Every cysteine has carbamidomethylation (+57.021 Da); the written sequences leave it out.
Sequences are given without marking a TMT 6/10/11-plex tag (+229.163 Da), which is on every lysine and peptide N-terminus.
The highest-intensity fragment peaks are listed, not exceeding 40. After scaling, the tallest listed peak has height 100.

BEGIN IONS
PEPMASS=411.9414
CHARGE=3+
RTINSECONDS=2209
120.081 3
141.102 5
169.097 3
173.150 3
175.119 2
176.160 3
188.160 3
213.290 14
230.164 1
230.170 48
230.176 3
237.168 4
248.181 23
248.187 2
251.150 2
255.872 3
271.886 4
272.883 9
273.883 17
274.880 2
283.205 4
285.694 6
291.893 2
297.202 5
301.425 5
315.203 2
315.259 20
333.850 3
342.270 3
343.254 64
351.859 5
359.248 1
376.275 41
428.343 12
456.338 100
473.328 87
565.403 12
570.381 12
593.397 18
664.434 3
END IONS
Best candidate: LLHAPPK
Reliability: almost certain, 99%
Competing matches: none
Modified residues: only the fixed ones; Formula: C53[13C]8H102N12[15N]2O12; Precursor mass error: +1.0 ppm; Matched intensity: 79%; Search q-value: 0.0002; From protein: Acidic fibroblast growth factor intracellular-binding protein (Fibp, Q9JI19); Residues: 69-75; Protein's organism: Mus musculus; Observed mass: 1232.802 Da
Annotated peaks:
b2	456.338
y2	473.328
b1	343.254
cleaved tag	230.170
y1	376.275
a1	315.259
b3	593.397
y3	570.381
a3	565.403
a2	428.343
y3++	285.694
int. AP-CO	141.102
b3++	297.202
y2++	237.168
b4	664.434
int. AP	169.097
int. LH	251.150
y1-NH3	359.248

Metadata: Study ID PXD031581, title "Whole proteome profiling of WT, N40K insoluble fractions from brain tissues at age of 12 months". The sample was obtained from Mus musculus. Sample conditions: run type: fraction series; material: hippocampus; time: 12 months of age; extract: RIPA-insoluble fraction (8 M urea, 2% SDS); tmt mix: wild type and N40K transgenic; fraction: 30. Digestion: trypsin. Spectra were acquired by HCD fragmentation; the instrument was Q Exactive HF.